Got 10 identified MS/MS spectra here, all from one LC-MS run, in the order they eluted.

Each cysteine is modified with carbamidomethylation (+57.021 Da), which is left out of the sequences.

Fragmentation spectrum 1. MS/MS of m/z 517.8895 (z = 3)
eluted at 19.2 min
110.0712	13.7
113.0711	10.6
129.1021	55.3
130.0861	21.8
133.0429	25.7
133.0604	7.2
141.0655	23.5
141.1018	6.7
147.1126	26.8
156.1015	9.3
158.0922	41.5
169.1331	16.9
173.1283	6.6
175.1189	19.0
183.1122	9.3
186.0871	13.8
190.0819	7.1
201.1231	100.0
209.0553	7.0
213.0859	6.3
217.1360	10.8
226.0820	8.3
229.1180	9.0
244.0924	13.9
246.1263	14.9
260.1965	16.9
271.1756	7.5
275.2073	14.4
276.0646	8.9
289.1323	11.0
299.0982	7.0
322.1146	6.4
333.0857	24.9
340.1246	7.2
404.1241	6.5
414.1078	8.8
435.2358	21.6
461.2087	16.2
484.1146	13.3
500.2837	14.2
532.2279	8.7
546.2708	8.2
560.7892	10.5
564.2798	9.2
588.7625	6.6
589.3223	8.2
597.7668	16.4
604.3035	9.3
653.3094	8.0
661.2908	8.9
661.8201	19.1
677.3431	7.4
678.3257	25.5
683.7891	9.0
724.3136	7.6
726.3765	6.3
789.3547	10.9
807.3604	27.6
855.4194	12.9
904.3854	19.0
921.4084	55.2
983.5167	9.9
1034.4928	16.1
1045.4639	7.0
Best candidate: NAGDCLNENECKK (very strong)
Calculated monoisotopic mass: 1550.6453 Da
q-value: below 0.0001
Stretches of unproven order: N1-A2, G3-D4
Labelled peaks:
110.0712	13.7 none
113.0711	10.6 none
129.1021	55.3 y1-H2O+
130.0861	21.8 y1-NH3+
133.0429	25.7 imm C(cam)
133.0604	7.2 none
141.0655	23.5 none
141.1018	6.7 none
147.1126	26.8 y1+
156.1015	9.3 none
158.0922	41.5 a2+
169.1331	16.9 none
173.1283	6.6 none
175.1189	19.0 none
183.1122	9.3 none
186.0871	13.8 b2+
190.0819	7.1 none
201.1231	100.0 none
209.0553	7.0 none
213.0859	6.3 none
217.1360	10.8 none
226.0820	8.3 b3-NH3+
229.1180	9.0 none
244.0924	13.9 internal AGD
246.1263	14.9 none
260.1965	16.9 none
271.1756	7.5 none
275.2073	14.4 y2+
276.0646	8.9 none
289.1323	11.0 none
299.0982	7.0 none
322.1146	6.4 none
333.0857	24.9 internal GDC
340.1246	7.2 b4-H2O+
404.1241	6.5 internal NEC
414.1078	8.8 none
435.2358	21.6 y3+
461.2087	16.2 y7++
484.1146	13.3 none
500.2837	14.2 none
532.2279	8.7 none
546.2708	8.2 y4-H2O+
560.7892	10.5 none
564.2798	9.2 y4+
588.7625	6.6 y9-H2O++
589.3223	8.2 none
597.7668	16.4 y9++
604.3035	9.3 none
653.3094	8.0 none
661.2908	8.9 y5-NH3+
661.8201	19.1 none
677.3431	7.4 none
678.3257	25.5 y5+
683.7891	9.0 y11++
724.3136	7.6 none
726.3765	6.3 none
789.3547	10.9 y6-H2O+
807.3604	27.6 y6+
855.4194	12.9 none
904.3854	19.0 y7-NH3+
921.4084	55.2 y7+
983.5167	9.9 none
1034.4928	16.1 y8+
1045.4639	7.0 none

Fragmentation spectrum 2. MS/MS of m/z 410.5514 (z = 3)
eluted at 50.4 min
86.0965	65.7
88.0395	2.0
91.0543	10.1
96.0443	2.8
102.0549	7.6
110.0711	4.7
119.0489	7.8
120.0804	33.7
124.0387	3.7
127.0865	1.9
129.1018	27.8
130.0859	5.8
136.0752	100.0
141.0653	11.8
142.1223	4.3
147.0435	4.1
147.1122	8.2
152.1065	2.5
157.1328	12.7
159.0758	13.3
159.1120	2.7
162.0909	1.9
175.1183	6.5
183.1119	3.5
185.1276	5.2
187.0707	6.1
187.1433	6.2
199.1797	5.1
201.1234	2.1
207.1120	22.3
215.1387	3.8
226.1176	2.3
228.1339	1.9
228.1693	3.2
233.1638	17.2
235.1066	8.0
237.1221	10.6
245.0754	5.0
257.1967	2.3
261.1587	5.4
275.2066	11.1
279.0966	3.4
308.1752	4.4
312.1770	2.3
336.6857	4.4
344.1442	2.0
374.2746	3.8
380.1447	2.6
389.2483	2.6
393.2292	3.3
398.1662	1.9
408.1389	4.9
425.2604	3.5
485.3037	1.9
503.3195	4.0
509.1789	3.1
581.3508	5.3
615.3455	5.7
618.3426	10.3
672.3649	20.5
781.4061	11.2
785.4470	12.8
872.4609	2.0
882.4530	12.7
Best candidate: YALTYDEVKK (very strong)
Calculated monoisotopic mass: 1228.6340 Da
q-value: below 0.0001
Stretches of unproven order: Y1-A2
Labelled peaks:
86.0965	65.7 imm L/I
88.0395	2.0 imm D
91.0543	10.1 none
96.0443	2.8 none
102.0549	7.6 imm E
110.0711	4.7 none
119.0489	7.8 none
120.0804	33.7 none
124.0387	3.7 none
127.0865	1.9 none
129.1018	27.8 y1-H2O+
130.0859	5.8 y1-NH3+
136.0752	100.0 imm Y
141.0653	11.8 none
142.1223	4.3 none
147.0435	4.1 none
147.1122	8.2 y1+
152.1065	2.5 none
157.1328	12.7 internal AL-CO
159.0758	13.3 none
159.1120	2.7 none
162.0909	1.9 none
175.1183	6.5 none
183.1119	3.5 none
185.1276	5.2 internal AL
187.0707	6.1 none
187.1433	6.2 internal LT-CO
199.1797	5.1 none
201.1234	2.1 none
207.1120	22.3 a2+
215.1387	3.8 internal LT
226.1176	2.3 none
228.1339	1.9 none
228.1693	3.2 internal VK
233.1638	17.2 none
235.1066	8.0 b2+
237.1221	10.6 none
245.0754	5.0 internal DE
257.1967	2.3 y2-H2O+
261.1587	5.4 none
275.2066	11.1 y2+
279.0966	3.4 internal YD
308.1752	4.4 none
312.1770	2.3 none
336.6857	4.4 none
344.1442	2.0 internal DEV
374.2746	3.8 y3+
380.1447	2.6 internal TYD
389.2483	2.6 none
393.2292	3.3 none
398.1662	1.9 none
408.1389	4.9 internal YDE
425.2604	3.5 none
485.3037	1.9 y4-H2O+
503.3195	4.0 y4+
509.1789	3.1 none
581.3508	5.3 none
615.3455	5.7 none
618.3426	10.3 y5+
672.3649	20.5 none
781.4061	11.2 y6+
785.4470	12.8 none
872.4609	2.0 none
882.4530	12.7 y7+

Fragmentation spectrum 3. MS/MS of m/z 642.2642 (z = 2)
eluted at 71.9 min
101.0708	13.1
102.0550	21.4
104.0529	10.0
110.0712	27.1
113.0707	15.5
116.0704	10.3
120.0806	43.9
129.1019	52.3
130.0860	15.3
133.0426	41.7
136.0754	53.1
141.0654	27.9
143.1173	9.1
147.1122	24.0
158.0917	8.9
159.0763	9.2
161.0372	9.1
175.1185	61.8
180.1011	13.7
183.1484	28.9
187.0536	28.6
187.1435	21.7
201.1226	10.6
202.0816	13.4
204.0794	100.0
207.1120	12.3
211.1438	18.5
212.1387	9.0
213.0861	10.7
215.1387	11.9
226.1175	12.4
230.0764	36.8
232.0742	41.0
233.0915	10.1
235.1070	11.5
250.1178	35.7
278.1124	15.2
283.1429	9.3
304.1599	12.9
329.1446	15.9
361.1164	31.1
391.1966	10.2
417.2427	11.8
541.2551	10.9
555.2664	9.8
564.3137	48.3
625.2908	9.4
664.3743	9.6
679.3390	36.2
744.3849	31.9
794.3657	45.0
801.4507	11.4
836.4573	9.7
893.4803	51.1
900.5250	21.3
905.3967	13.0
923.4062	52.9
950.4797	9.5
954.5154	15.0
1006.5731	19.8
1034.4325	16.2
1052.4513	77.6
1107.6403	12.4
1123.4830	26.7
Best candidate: CAEEDDFLER (very strong)
Calculated monoisotopic mass: 1282.5136 Da
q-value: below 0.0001
Stretches of unproven order: none
Labelled peaks:
101.0708	13.1 none
102.0550	21.4 imm E
104.0529	10.0 none
110.0712	27.1 none
113.0707	15.5 none
116.0704	10.3 none
120.0806	43.9 imm F
129.1019	52.3 none
130.0860	15.3 none
133.0426	41.7 a1+
136.0754	53.1 none
141.0654	27.9 none
143.1173	9.1 none
147.1122	24.0 none
158.0917	8.9 y1-NH3+
159.0763	9.2 none
161.0372	9.1 none
175.1185	61.8 y1+
180.1011	13.7 none
183.1484	28.9 none
187.0536	28.6 none
187.1435	21.7 none
201.1226	10.6 none
202.0816	13.4 none
204.0794	100.0 a2+
207.1120	12.3 none
211.1438	18.5 none
212.1387	9.0 none
213.0861	10.7 none
215.1387	11.9 none
226.1175	12.4 none
230.0764	36.8 none
232.0742	41.0 b2+
233.0915	10.1 none
235.1070	11.5 none
250.1178	35.7 none
278.1124	15.2 none
283.1429	9.3 none
304.1599	12.9 y2+
329.1446	15.9 none
361.1164	31.1 b3+
391.1966	10.2 none
417.2427	11.8 y3+
541.2551	10.9 none
555.2664	9.8 none
564.3137	48.3 y4+
625.2908	9.4 none
664.3743	9.6 none
679.3390	36.2 y5+
744.3849	31.9 none
794.3657	45.0 y6+
801.4507	11.4 none
836.4573	9.7 none
893.4803	51.1 none
900.5250	21.3 none
905.3967	13.0 y7-H2O+
923.4062	52.9 y7+
950.4797	9.5 none
954.5154	15.0 none
1006.5731	19.8 none
1034.4325	16.2 y8-H2O+
1052.4513	77.6 y8+
1107.6403	12.4 none
1123.4830	26.7 y9+

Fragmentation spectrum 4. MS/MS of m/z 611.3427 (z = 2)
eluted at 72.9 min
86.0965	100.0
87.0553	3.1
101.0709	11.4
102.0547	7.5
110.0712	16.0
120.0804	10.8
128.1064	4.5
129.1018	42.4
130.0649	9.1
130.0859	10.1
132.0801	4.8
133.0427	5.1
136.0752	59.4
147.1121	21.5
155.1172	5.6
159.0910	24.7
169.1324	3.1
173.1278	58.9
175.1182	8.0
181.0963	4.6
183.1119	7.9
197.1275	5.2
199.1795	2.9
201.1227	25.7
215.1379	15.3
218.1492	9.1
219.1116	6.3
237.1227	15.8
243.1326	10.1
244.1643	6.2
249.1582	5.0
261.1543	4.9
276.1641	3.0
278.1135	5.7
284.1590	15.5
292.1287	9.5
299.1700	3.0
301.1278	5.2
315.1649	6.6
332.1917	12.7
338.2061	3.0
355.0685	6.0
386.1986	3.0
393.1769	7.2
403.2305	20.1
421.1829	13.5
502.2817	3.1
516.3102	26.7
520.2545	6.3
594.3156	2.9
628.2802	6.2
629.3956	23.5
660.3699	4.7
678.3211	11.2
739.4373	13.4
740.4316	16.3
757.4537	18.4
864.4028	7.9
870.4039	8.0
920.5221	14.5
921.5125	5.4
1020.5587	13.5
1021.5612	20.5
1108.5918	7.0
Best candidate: LSTYQILANAK (very strong)
Calculated monoisotopic mass: 1220.6765 Da
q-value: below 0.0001
Stretches of unproven order: none
Labelled peaks:
86.0965	100.0 imm L/I
87.0553	3.1 imm N
101.0709	11.4 imm Q
102.0547	7.5 none
110.0712	16.0 none
120.0804	10.8 none
128.1064	4.5 none
129.1018	42.4 y1-H2O+
130.0649	9.1 none
130.0859	10.1 y1-NH3+
132.0801	4.8 none
133.0427	5.1 none
136.0752	59.4 imm Y
147.1121	21.5 y1+
155.1172	5.6 none
159.0910	24.7 none
169.1324	3.1 none
173.1278	58.9 a2+
175.1182	8.0 none
181.0963	4.6 none
183.1119	7.9 b2-H2O+
197.1275	5.2 none
199.1795	2.9 none
201.1227	25.7 b2+
215.1379	15.3 none
218.1492	9.1 y2+
219.1116	6.3 none
237.1227	15.8 none
243.1326	10.1 none
244.1643	6.2 none
249.1582	5.0 none
261.1543	4.9 none
276.1641	3.0 none
278.1135	5.7 none
284.1590	15.5 b3-H2O+
292.1287	9.5 internal YQ
299.1700	3.0 internal LAN
301.1278	5.2 none
315.1649	6.6 y3-NH3+
332.1917	12.7 y3+
338.2061	3.0 none
355.0685	6.0 none
386.1986	3.0 y4-NH3+
393.1769	7.2 internal TYQ
403.2305	20.1 y4+
421.1829	13.5 none
502.2817	3.1 y9-H2O++
516.3102	26.7 y5+
520.2545	6.3 none
594.3156	2.9 none
628.2802	6.2 none
629.3956	23.5 y6+
660.3699	4.7 none
678.3211	11.2 none
739.4373	13.4 none
740.4316	16.3 y7-NH3+
757.4537	18.4 y7+
864.4028	7.9 none
870.4039	8.0 none
920.5221	14.5 y8+
921.5125	5.4 none
1020.5587	13.5 none
1021.5612	20.5 y9+
1108.5918	7.0 y10+

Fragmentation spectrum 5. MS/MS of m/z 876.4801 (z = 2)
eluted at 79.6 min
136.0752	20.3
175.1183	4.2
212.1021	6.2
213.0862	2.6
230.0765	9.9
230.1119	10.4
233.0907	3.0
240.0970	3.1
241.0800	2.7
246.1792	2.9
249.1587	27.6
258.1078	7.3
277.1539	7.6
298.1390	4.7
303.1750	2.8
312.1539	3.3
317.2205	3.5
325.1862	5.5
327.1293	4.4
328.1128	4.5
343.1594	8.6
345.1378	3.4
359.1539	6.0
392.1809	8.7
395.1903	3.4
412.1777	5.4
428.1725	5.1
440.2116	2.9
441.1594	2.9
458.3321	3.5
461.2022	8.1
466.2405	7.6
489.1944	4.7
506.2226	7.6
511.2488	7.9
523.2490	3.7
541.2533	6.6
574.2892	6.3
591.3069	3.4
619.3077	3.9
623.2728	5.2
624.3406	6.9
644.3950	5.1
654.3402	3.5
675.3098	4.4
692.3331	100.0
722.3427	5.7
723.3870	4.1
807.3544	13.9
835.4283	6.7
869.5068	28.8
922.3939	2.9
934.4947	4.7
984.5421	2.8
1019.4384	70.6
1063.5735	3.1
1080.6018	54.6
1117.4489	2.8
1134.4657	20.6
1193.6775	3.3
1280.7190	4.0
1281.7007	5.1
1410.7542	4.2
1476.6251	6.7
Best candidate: ITQESLPNPGAGEVLVK (strong)
Calculated monoisotopic mass: 1750.9465 Da
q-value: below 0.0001
Stretches of unproven order: I1-E4, P7-N8, P9-A11, G12-E13, V14-L15, V16-K17
Labelled peaks:
136.0752	20.3 none
175.1183	4.2 none
212.1021	6.2 none
213.0862	2.6 none
230.0765	9.9 none
230.1119	10.4 none
233.0907	3.0 none
240.0970	3.1 none
241.0800	2.7 none
246.1792	2.9 y2+
249.1587	27.6 none
258.1078	7.3 none
277.1539	7.6 none
298.1390	4.7 none
303.1750	2.8 none
312.1539	3.3 none
317.2205	3.5 none
325.1862	5.5 b3-H2O+
327.1293	4.4 none
328.1128	4.5 none
343.1594	8.6 none
345.1378	3.4 none
359.1539	6.0 none
392.1809	8.7 none
395.1903	3.4 none
412.1777	5.4 none
428.1725	5.1 none
440.2116	2.9 none
441.1594	2.9 none
458.3321	3.5 y4+
461.2022	8.1 none
466.2405	7.6 none
489.1944	4.7 none
506.2226	7.6 none
511.2488	7.9 none
523.2490	3.7 none
541.2533	6.6 none
574.2892	6.3 none
591.3069	3.4 none
619.3077	3.9 none
623.2728	5.2 none
624.3406	6.9 none
644.3950	5.1 y6+
654.3402	3.5 b6-H2O+
675.3098	4.4 none
692.3331	100.0 none
722.3427	5.7 none
723.3870	4.1 none
807.3544	13.9 none
835.4283	6.7 none
869.5068	28.8 y9+
922.3939	2.9 none
934.4947	4.7 none
984.5421	2.8 none
1019.4384	70.6 none
1063.5735	3.1 y11-NH3+
1080.6018	54.6 y11+
1117.4489	2.8 none
1134.4657	20.6 none
1193.6775	3.3 y12+
1280.7190	4.0 y13+
1281.7007	5.1 none
1410.7542	4.2 none
1476.6251	6.7 none
Looks chimeric with: YIDNIDPDDPEYQR [z=2] - y1+ at 175.1183, b2+ at 277.1539, y2+ at 303.1750, b3+ at 392.1809, y3+ at 466.2405, b4+ at 506.2226, b5+ at 619.3077, y5+ at 692.3331, y8+ at 1019.4384, y9+ at 1134.4657, y12+ at 1476.6251

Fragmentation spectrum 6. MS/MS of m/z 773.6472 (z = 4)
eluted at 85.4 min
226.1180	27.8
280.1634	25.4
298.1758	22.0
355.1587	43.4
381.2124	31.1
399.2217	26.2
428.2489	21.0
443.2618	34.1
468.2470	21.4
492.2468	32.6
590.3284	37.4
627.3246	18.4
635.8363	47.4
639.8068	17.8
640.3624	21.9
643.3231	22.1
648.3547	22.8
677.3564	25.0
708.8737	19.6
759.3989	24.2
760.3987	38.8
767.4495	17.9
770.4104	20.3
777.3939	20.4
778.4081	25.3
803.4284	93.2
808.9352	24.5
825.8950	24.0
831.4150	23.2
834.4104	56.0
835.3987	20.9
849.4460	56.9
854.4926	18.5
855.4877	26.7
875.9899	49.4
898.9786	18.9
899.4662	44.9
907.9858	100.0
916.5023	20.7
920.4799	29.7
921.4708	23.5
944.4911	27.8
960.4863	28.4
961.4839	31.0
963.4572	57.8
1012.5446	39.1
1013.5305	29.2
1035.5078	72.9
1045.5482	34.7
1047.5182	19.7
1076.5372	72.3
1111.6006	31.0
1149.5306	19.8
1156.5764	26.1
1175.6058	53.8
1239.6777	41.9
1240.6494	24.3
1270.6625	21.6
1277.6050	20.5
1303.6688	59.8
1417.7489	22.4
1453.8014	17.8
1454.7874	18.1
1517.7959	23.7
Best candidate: KSQVFSTAADNQPTVTIQVLEGERPM(ox)TK (very strong)
Calculated monoisotopic mass: 3090.5656 Da
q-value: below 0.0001
Stretches of unproven order: K1-V4, N11-Q12, P13-T14, P25-K28
Labelled peaks:
226.1180	27.8 internal QP
280.1634	25.4 internal PTV-H2O
298.1758	22.0 internal PTV
355.1587	43.4 none
381.2124	31.1 none
399.2217	26.2 internal PTVT
428.2489	21.0 y4-CH4SO+
443.2618	34.1 b4+
468.2470	21.4 none
492.2468	32.6 y4+
590.3284	37.4 b5+
627.3246	18.4 none
635.8363	47.4 none
639.8068	17.8 none
640.3624	21.9 internal PTVTIQ
643.3231	22.1 y11-H2O++
648.3547	22.8 y5+
677.3564	25.0 b6+
708.8737	19.6 y12++
759.3989	24.2 y13++
760.3987	38.8 b7-H2O+
767.4495	17.9 none
770.4104	20.3 y7-CH4SO+
777.3939	20.4 y6+
778.4081	25.3 b7+
803.4284	93.2 none
808.9352	24.5 y14++
825.8950	24.0 none
831.4150	23.2 none
834.4104	56.0 y7+
835.3987	20.9 none
849.4460	56.9 b8+
854.4926	18.5 none
855.4877	26.7 none
875.9899	49.4 y16-CH4SO++
898.9786	18.9 y16-H2O++
899.4662	44.9 y16-NH3++
907.9858	100.0 y16++
916.5023	20.7 none
920.4799	29.7 b9+
921.4708	23.5 none
944.4911	27.8 none
960.4863	28.4 none
961.4839	31.0 none
963.4572	57.8 y8+
1012.5446	39.1 y9-CH4SO+
1013.5305	29.2 none
1035.5078	72.9 b10+
1045.5482	34.7 none
1047.5182	19.7 none
1076.5372	72.3 y9+
1111.6006	31.0 y10-CH4SO+
1149.5306	19.8 none
1156.5764	26.1 none
1175.6058	53.8 y10+
1239.6777	41.9 none
1240.6494	24.3 none
1270.6625	21.6 none
1277.6050	20.5 b12+
1303.6688	59.8 y11+
1417.7489	22.4 none
1453.8014	17.8 y13-CH4SO+
1454.7874	18.1 none
1517.7959	23.7 y13+

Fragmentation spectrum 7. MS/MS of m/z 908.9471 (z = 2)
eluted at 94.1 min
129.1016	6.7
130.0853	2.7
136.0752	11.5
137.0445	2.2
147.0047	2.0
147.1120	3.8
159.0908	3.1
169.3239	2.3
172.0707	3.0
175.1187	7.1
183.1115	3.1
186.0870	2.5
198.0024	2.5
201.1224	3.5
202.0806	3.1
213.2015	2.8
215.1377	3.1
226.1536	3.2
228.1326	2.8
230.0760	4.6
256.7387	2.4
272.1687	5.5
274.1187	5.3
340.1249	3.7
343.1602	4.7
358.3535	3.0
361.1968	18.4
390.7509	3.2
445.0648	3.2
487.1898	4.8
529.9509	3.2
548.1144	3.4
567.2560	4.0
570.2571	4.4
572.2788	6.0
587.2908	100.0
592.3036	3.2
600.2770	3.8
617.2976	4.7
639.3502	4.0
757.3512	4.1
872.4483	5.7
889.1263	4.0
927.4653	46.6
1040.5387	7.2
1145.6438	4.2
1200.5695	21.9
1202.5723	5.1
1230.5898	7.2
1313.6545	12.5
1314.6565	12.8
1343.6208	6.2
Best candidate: GGGANFLCLPKDPEWR (very strong)
Calculated monoisotopic mass: 1815.8726 Da
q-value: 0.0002
Stretches of unproven order: A4-F6, P10-D12, P13-E14
Labelled peaks:
129.1016	6.7 none
130.0853	2.7 none
136.0752	11.5 none
137.0445	2.2 none
147.0047	2.0 none
147.1120	3.8 none
159.0908	3.1 imm W
169.3239	2.3 none
172.0707	3.0 b3+
175.1187	7.1 y1+
183.1115	3.1 none
186.0870	2.5 internal AN
198.0024	2.5 none
201.1224	3.5 none
202.0806	3.1 none
213.2015	2.8 none
215.1377	3.1 none
226.1536	3.2 internal PK
228.1326	2.8 none
230.0760	4.6 none
256.7387	2.4 none
272.1687	5.5 none
274.1187	5.3 internal LC
340.1249	3.7 b5-NH3+
343.1602	4.7 none
358.3535	3.0 none
361.1968	18.4 y2+
390.7509	3.2 none
445.0648	3.2 none
487.1898	4.8 b6-NH3+
529.9509	3.2 none
548.1144	3.4 none
567.2560	4.0 none
570.2571	4.4 y4-NH3+
572.2788	6.0 none
587.2908	100.0 y4+
592.3036	3.2 none
600.2770	3.8 b7-NH3+
617.2976	4.7 b7+
639.3502	4.0 none
757.3512	4.1 none
872.4483	5.7 none
889.1263	4.0 none
927.4653	46.6 y7+
1040.5387	7.2 y8+
1145.6438	4.2 none
1200.5695	21.9 y9+
1202.5723	5.1 none
1230.5898	7.2 b12+
1313.6545	12.5 y10+
1314.6565	12.8 y10+ iso1
1343.6208	6.2 none

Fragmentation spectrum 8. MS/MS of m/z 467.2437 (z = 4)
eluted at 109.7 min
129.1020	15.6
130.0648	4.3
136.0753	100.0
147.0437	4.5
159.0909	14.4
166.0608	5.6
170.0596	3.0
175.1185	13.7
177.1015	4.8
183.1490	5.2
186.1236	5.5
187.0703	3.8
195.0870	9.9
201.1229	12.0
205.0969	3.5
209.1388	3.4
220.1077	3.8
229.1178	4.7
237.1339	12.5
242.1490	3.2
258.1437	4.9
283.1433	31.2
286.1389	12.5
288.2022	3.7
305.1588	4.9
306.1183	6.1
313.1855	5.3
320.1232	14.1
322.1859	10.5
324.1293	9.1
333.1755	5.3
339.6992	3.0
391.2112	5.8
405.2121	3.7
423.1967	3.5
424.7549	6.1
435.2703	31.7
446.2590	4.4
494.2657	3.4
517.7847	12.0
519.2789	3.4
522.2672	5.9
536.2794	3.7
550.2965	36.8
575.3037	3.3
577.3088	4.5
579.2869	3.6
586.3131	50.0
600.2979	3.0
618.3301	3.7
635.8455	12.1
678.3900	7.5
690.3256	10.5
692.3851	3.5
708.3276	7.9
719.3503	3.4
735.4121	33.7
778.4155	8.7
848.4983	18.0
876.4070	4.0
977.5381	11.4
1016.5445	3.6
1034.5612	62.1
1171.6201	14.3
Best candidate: YFGDIVHGELGKDLFR (very strong)
Calculated monoisotopic mass: 1864.9472 Da
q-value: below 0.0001
Stretches of unproven order: Y1-F2, G3-D4
Labelled peaks:
129.1020	15.6 none
130.0648	4.3 none
136.0753	100.0 imm Y
147.0437	4.5 none
159.0909	14.4 none
166.0608	5.6 none
170.0596	3.0 none
175.1185	13.7 y1+
177.1015	4.8 internal FG-CO
183.1490	5.2 none
186.1236	5.5 internal GK
187.0703	3.8 internal GE
195.0870	9.9 internal HG
201.1229	12.0 internal DI-CO
205.0969	3.5 internal FG
209.1388	3.4 internal VH-CO
220.1077	3.8 none
229.1178	4.7 internal DI
237.1339	12.5 internal VH
242.1490	3.2 none
258.1437	4.9 none
283.1433	31.2 a2+
286.1389	12.5 internal GDI
288.2022	3.7 none
305.1588	4.9 y2-NH3+
306.1183	6.1 internal HGE-H2O
313.1855	5.3 none
320.1232	14.1 internal FGD
322.1859	10.5 y2+
324.1293	9.1 internal HGE
333.1755	5.3 none
339.6992	3.0 y5++
391.2112	5.8 y10+++
405.2121	3.7 none
423.1967	3.5 internal VHGE
424.7549	6.1 y7++
435.2703	31.7 y3+
446.2590	4.4 none
494.2657	3.4 none
517.7847	12.0 y9++
519.2789	3.4 y14+++
522.2672	5.9 none
536.2794	3.7 none
550.2965	36.8 y4+
575.3037	3.3 none
577.3088	4.5 y10-H2O++
579.2869	3.6 none
586.3131	50.0 y10++
600.2979	3.0 none
618.3301	3.7 none
635.8455	12.1 y11++
678.3900	7.5 y5+
690.3256	10.5 none
692.3851	3.5 y12++
708.3276	7.9 none
719.3503	3.4 none
735.4121	33.7 y6+
778.4155	8.7 y14++
848.4983	18.0 y7+
876.4070	4.0 none
977.5381	11.4 y8+
1016.5445	3.6 y9-H2O+
1034.5612	62.1 y9+
1171.6201	14.3 y10+

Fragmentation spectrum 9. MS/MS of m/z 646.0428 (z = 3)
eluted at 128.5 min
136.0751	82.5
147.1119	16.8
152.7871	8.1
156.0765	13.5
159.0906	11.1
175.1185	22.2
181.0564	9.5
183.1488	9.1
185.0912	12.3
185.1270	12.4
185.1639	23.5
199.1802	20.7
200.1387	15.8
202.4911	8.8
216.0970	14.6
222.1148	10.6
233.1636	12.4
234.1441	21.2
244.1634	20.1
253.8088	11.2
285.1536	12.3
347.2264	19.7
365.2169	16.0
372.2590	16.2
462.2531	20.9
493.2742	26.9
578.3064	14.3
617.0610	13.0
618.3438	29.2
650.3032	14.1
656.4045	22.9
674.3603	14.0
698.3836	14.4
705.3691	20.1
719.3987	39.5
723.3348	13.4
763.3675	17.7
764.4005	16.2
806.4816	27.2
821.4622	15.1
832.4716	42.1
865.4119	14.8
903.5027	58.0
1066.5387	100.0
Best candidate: LVSQLPPAVQALTGVDLSK (very strong)
Calculated monoisotopic mass: 1935.1041 Da
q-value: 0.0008
Stretches of unproven order: L1-L5, P6-A8, V9-Q10, G14-V15
Labelled peaks:
136.0751	82.5 none
147.1119	16.8 y1+
152.7871	8.1 none
156.0765	13.5 none
159.0906	11.1 none
175.1185	22.2 none
181.0564	9.5 none
183.1488	9.1 none
185.0912	12.3 none
185.1270	12.4 none
185.1639	23.5 a2+
199.1802	20.7 none
200.1387	15.8 none
202.4911	8.8 none
216.0970	14.6 none
222.1148	10.6 none
233.1636	12.4 none
234.1441	21.2 y2+
244.1634	20.1 none
253.8088	11.2 none
285.1536	12.3 none
347.2264	19.7 y3+
365.2169	16.0 internal PPAV
372.2590	16.2 none
462.2531	20.9 y4+
493.2742	26.9 internal PPAVQ
578.3064	14.3 none
617.0610	13.0 none
618.3438	29.2 y6+
650.3032	14.1 none
656.4045	22.9 none
674.3603	14.0 none
698.3836	14.4 y14++
705.3691	20.1 none
719.3987	39.5 y7+
723.3348	13.4 none
763.3675	17.7 none
764.4005	16.2 none
806.4816	27.2 b8+
821.4622	15.1 none
832.4716	42.1 y8+
865.4119	14.8 none
903.5027	58.0 y9+
1066.5387	100.0 none

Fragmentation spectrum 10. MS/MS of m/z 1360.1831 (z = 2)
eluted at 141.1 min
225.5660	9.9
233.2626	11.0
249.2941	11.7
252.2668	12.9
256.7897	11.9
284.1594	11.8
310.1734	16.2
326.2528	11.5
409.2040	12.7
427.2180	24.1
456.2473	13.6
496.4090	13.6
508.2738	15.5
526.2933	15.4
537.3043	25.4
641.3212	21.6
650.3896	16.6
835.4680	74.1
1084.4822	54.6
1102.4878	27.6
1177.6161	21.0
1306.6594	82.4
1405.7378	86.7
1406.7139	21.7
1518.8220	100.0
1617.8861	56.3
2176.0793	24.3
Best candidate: ELTTVDEENAVIVENLDGQINLYK (strong)
Calculated monoisotopic mass: 2718.3600 Da
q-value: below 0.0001
Stretches of unproven order: E1-V5, D6-A10, N15-D17, G18-Q19, N21-L22, Y23-K24
Labelled peaks:
225.5660	9.9 none
233.2626	11.0 none
249.2941	11.7 none
252.2668	12.9 none
256.7897	11.9 none
284.1594	11.8 none
310.1734	16.2 y2+
326.2528	11.5 none
409.2040	12.7 none
427.2180	24.1 b4-H2O+
456.2473	13.6 internal IVEN
496.4090	13.6 none
508.2738	15.5 none
526.2933	15.4 b5-H2O+
537.3043	25.4 y4+
641.3212	21.6 b6-H2O+
650.3896	16.6 y5+
835.4680	74.1 y7+
1084.4822	54.6 b10-H2O+
1102.4878	27.6 b10+
1177.6161	21.0 y10+
1306.6594	82.4 y11+
1405.7378	86.7 y12+
1406.7139	21.7 none
1518.8220	100.0 y13+
1617.8861	56.3 y14+
2176.0793	24.3 y19+

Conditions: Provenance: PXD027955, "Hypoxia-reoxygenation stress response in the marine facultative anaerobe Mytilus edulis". Taxonomy: Mytilus edulis. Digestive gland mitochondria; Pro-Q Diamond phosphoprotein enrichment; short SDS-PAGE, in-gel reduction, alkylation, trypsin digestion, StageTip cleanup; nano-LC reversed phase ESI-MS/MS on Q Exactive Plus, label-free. The sample: material: digestive gland mitochondria; extract: phosphoprotein enrichment; treatment: normoxic control. Protein digestion was performed with trypsin.